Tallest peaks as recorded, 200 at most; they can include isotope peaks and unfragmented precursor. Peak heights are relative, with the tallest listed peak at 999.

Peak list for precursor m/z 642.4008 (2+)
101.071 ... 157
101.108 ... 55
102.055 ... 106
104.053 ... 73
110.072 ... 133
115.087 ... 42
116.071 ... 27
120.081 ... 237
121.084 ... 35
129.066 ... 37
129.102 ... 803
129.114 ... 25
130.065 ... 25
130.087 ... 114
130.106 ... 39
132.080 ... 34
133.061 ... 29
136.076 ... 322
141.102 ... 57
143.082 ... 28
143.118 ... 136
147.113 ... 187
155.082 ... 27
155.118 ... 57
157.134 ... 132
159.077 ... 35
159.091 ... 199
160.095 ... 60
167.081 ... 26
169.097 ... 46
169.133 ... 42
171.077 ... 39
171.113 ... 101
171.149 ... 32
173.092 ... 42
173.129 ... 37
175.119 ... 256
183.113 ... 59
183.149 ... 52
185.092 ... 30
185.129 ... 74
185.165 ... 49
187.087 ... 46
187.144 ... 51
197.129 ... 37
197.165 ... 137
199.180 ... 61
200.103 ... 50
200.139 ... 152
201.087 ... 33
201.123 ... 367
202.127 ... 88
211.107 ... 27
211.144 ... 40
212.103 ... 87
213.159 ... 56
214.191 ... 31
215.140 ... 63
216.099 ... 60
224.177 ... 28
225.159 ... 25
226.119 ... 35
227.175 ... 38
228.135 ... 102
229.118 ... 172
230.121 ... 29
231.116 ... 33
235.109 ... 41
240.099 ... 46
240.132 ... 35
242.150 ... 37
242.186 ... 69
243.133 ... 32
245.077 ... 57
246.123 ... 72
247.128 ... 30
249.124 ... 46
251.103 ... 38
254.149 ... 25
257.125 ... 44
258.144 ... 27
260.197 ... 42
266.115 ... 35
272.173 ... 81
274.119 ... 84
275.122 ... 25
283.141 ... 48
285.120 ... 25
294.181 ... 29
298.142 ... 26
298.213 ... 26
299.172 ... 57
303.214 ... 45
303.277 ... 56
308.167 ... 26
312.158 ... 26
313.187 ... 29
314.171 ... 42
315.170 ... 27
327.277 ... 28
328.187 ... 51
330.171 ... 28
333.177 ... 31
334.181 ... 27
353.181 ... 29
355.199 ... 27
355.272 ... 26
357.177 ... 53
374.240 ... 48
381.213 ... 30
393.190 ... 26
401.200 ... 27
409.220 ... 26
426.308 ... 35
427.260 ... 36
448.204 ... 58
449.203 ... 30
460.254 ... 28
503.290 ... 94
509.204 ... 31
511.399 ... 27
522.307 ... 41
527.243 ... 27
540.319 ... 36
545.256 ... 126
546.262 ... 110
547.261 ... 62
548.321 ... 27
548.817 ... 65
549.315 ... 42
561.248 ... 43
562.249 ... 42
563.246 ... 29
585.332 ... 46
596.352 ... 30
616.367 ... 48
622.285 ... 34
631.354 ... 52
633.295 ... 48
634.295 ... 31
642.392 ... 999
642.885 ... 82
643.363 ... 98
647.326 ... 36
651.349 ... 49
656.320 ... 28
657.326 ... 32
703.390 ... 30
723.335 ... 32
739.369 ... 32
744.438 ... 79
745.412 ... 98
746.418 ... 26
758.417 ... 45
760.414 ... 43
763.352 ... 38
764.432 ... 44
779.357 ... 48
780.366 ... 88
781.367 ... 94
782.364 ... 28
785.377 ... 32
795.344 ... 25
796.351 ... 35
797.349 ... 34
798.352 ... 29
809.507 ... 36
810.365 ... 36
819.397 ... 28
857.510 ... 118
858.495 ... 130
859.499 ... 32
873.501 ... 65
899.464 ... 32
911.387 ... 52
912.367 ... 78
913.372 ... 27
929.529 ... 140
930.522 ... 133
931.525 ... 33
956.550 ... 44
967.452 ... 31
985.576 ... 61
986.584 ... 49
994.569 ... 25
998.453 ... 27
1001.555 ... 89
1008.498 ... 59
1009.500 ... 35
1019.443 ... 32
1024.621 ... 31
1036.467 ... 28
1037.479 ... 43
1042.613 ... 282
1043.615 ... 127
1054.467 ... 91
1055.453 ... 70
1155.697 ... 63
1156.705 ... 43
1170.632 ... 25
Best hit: KILAIELENLK, probability 99%
Monoisotopic mass: 1282.7860 Da; Matched intensity: 19%; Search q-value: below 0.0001; Taxon: Homo sapiens; Residues whose order the peaks leave open: L7-E8
Peak labels:
- a1, 101.108
- immonium E, 102.055
- y1-H2O, 129.102
- y1-NH3, 130.087
- y1, 147.113
- a2, 214.191
- b2-H2O, 224.177
- b2-NH3, 225.159
- b2, 242.186
- y2, 260.197
- a3, 327.277
- b3, 355.272
- y3, 374.240
- b4, 426.308
- y5, 616.367
- y6, 745.412
- y6 iso1, 746.418
- y7, 858.495
- y7 iso1, 859.499
- y8, 929.529
- y9, 1042.613
- y9 iso1, 1043.615
- y10, 1155.697
- y10 iso1, 1156.705
Probably mixed in: NPAAGLIQSAWR/2 at m/z 642.35, with y1 175.119, b2 212.103, b3 283.141, y5 647.326, y6 760.414, y8 930.522, y9 1001.555

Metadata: organism=Homo sapiens. The digestion used trypsin. Acquired on Q Exactive HF with HCD.